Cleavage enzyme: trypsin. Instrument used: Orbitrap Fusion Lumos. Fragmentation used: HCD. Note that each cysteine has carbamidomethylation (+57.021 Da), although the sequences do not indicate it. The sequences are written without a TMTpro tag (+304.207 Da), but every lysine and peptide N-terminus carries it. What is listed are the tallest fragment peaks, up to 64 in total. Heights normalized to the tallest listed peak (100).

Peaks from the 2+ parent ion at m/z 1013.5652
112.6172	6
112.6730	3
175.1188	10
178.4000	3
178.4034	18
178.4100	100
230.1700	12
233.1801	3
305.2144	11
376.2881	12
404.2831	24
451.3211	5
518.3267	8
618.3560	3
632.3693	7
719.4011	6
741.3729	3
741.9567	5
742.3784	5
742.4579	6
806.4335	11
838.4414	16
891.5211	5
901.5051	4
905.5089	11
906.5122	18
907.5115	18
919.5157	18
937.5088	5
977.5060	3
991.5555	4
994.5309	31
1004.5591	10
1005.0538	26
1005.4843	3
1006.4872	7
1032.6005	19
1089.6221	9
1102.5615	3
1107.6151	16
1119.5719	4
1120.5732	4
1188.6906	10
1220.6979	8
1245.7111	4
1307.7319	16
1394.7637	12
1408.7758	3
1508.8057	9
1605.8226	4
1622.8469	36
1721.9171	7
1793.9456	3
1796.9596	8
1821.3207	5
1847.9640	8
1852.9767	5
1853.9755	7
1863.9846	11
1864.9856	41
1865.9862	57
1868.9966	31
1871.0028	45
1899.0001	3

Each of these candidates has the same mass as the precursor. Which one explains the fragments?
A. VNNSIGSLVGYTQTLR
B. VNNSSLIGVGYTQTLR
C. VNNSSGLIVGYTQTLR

B, that is, VNNSSLIGVGYTQTLR. Matched b and y ions stand at 16 for A, 22 for B and 18 for C.

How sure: 0.99
Peak labels: 175.12 y1 +R, 618.36 y5, 838.44 y7 +GY, 937.51 y8 +V, 994.53 y9 +G, 1107.62 y10 +I, 1220.70 y11 +L, 1307.73 y12 +S, 1394.76 y13 +S, 1508.81 y14 +N, 1622.85 y15 +N, 404.28 b1 +V, 518.33 b2 +N, 632.37 b3 +N, 719.40 b4 +S, 806.43 b5 +S, 919.52 b6 +L, 1032.60 b7 +I, 1089.62 b8 +G, 1188.69 b9 +V, 1245.71 b10 +G, 1408.78 b11 +Y, 977.51 y9-NH3, 1605.82 y15-NH3, 901.51 b6-H2O, 1721.92 b14-NH3, 376.29 a1, 891.52 a6, 1004.56 precursor-H2O++, 1005.05 precursor-NH3++, 305.21 whole tag